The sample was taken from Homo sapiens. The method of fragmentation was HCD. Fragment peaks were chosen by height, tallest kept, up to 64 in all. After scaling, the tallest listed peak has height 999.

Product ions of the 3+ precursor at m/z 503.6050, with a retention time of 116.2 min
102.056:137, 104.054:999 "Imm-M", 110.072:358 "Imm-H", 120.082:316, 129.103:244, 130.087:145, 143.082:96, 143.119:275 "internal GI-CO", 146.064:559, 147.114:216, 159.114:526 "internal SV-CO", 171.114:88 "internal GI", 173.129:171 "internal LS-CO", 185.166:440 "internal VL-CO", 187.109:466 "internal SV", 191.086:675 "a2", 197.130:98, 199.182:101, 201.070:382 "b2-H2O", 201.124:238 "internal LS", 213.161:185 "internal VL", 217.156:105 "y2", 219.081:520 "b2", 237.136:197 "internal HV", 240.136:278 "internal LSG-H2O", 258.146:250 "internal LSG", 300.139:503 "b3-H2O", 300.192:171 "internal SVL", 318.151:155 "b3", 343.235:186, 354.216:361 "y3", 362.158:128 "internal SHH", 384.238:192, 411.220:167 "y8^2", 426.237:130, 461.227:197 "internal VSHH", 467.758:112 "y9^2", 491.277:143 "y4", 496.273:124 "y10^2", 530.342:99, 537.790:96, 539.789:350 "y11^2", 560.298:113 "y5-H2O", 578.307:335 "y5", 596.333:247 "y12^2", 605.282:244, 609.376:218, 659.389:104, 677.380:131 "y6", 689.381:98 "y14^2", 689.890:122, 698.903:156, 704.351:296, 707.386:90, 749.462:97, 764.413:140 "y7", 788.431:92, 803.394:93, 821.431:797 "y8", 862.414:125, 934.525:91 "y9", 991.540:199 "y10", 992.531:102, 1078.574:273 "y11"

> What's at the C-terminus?
Valine [V].

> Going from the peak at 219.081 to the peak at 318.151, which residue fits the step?
Spacing 99.070 -> valine (V), residue mass 99.068.

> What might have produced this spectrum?
MSVLSGIGSVSHHVV
Match probability: 0.99

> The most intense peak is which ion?
It is Imm-M at m/z 104.054: the immonium ion of methionine.

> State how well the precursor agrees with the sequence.
The computed m/z is 503.6012; the error is therefore +7.6 ppm.

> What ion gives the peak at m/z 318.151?
m/z 318.151 corresponds to b3, i.e. the first 3 residues (MSV), charge 1+.